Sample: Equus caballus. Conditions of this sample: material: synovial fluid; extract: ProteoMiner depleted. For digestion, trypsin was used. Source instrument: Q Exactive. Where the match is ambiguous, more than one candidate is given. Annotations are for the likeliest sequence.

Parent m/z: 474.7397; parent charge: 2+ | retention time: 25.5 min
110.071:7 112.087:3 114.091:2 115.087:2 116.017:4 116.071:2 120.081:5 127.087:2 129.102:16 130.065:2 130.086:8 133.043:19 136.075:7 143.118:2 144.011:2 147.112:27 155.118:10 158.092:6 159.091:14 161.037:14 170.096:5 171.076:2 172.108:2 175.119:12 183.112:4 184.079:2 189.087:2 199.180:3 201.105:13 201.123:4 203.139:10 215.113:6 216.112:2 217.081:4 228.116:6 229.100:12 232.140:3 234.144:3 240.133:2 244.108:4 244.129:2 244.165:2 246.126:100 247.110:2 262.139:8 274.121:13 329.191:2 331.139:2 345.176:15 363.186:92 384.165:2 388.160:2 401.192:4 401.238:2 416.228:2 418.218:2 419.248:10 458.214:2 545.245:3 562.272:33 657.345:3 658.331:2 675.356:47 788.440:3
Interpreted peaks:
- 112.087: R-NH3 immonium
- 133.043: a(1)
- 158.092: y(1)-NH3
- 159.091: W immonium
- 175.119: y(1)
- 183.112: int IS-H2O
- 201.123: int IS
- 215.113: y(2)-NH3
- 216.112: int GW-CO
- 232.140: y(2)
- 244.108: int GW
- 246.126: a(2)
- 274.121: b(2)
- 331.139: int SGW
- 388.160: int SGWG
- 401.192: y(3)-NH3
- 418.218: y(3)
- 458.214: y(4)-NH3
- 545.245: y(5)-NH3
- 562.272: y(5)
- 657.345: y(6)-H2O
- 658.331: y(6)-NH3
- 675.356: y(6)
- 788.440: y(7)
Leading candidate: C[+57.0215]IISGWGR [99%]
PTMs: carbamidomethylation on C1; Precursor mass error: +0.1 ppm; Share of listed intensity explained: 48%; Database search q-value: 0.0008; Species: Equus caballus